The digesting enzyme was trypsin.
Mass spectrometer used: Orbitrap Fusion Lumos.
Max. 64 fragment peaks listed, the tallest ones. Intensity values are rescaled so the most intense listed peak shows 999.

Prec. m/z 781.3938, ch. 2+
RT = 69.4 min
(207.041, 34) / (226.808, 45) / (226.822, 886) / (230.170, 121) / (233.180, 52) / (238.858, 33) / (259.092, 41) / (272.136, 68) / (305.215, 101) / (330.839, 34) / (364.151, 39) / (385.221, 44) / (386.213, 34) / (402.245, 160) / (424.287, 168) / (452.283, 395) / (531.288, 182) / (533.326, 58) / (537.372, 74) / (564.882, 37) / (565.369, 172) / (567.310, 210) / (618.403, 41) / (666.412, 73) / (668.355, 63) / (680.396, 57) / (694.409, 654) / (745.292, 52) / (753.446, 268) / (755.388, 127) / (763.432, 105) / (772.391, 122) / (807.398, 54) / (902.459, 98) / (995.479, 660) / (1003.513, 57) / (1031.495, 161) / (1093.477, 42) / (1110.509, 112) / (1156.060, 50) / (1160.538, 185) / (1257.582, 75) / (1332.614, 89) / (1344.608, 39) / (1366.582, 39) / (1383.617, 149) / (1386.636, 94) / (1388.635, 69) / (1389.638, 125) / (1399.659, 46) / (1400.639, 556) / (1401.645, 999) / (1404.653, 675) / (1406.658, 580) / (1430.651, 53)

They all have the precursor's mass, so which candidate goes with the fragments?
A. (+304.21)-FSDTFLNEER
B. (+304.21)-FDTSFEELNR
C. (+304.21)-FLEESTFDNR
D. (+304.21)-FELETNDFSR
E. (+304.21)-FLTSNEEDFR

Result: B, (+304.21)-FDTSFEELNR.

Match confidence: near certain, 99%
Peak identities: 272.136 is y2-17, 305.215 is intact tag, 364.151 is SFE internal, 385.221 is y3-17, 402.245 is y3, 424.287 is a1, 452.283 is b1, 531.288 is y4, 567.310 is b2, 668.355 is b3, 755.388 is b4, 772.391 is parent-18^2, 807.398 is y6, 902.459 is b5, 995.479 is y8, 1031.495 is b6, 1093.477 is y9-17, 1110.509 is y9, 1160.538 is b7